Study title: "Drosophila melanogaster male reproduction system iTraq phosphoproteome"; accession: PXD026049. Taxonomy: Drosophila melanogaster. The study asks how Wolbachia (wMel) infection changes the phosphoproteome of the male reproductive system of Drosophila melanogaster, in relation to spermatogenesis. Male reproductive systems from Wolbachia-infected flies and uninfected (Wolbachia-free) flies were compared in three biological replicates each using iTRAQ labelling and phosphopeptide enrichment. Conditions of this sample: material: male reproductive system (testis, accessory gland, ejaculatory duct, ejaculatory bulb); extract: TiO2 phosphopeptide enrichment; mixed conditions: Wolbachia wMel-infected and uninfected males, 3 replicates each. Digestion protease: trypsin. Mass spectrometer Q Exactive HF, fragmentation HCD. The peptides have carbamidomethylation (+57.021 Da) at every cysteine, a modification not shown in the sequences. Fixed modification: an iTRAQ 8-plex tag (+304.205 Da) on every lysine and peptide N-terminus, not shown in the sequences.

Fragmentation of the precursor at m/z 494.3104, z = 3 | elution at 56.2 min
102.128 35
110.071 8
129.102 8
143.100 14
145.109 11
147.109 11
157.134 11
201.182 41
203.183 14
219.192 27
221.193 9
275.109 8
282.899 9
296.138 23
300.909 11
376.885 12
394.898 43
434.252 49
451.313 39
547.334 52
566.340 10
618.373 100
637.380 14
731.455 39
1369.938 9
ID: ELALLADK, very strong, 99%
PTMs: only the fixed ones; Calculated monoisotopic mass: 1479.9122 Da; Precursor error: -1.9 ppm; Explained intensity: 50%; Protein: LD30155p (lost, Q9VN21); Precursor neutral mass: 1479.909 Da; Order not fixed by the main ion series: none
Assigned peaks: 434.252 -> b1, 451.313 -> y1, 547.334 -> b2, 566.340 -> y2, 618.373 -> b3, 637.380 -> y3, 731.455 -> b4